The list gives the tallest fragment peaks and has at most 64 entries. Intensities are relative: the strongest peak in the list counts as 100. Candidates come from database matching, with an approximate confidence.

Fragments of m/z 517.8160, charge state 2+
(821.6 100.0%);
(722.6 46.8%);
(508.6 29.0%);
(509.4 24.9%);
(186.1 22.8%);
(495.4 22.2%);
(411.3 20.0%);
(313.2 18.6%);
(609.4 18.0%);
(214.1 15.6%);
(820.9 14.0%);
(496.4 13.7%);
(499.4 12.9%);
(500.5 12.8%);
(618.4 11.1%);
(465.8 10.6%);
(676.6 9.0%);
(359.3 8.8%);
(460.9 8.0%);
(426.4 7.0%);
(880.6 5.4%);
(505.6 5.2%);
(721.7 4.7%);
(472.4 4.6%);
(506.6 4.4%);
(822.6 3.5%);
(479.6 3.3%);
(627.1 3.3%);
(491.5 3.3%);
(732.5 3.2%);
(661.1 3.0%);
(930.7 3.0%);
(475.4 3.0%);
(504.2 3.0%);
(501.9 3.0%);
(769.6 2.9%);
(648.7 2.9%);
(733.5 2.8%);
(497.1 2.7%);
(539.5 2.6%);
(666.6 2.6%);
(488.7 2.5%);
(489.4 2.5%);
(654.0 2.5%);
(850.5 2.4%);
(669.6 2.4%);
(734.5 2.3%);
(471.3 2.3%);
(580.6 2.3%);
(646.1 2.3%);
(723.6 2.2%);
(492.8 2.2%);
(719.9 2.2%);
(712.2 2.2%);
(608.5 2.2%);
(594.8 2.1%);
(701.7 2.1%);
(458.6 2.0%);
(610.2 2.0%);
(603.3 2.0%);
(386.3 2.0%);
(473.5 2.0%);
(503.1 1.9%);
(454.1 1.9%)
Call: NVVLIHGFK[+8.0142] (99%)
Modifications: a heavy SILAC label on K9
Explained intensity: 53%
Protein: Uncharacterized protein (NWMN_2348, A0A0H3KAA6)
Residues: 54-62
Organism: Staphylococcus aureus
Stretches of unproven order: G7-F8
Ion assignments:
m/z 186.1: a2
m/z 313.2: b3
m/z 359.3: y3
m/z 411.3: y7++
m/z 426.4: b4
m/z 460.9: y8++
m/z 496.4: y4
m/z 539.5: b5
m/z 609.4: y5
m/z 610.2: y5 isotope
m/z 676.6: b6
m/z 722.6: y6
m/z 723.6: y6 isotope
m/z 821.6: y7
m/z 822.6: y7 isotope
m/z 880.6: b8

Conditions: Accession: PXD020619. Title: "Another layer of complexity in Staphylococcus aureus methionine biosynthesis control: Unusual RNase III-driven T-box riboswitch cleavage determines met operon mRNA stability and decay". Sample species: Staphylococcus aureus subsp. aureus str. Newman. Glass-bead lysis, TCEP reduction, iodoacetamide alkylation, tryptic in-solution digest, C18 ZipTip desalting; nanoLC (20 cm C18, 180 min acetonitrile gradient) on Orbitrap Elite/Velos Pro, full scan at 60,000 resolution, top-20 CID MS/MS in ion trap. Enzymatic digestion was performed using trypsin. Frag. method: CID. Low-resolution MS/MS; allow 0.5 m/z on fragment masses.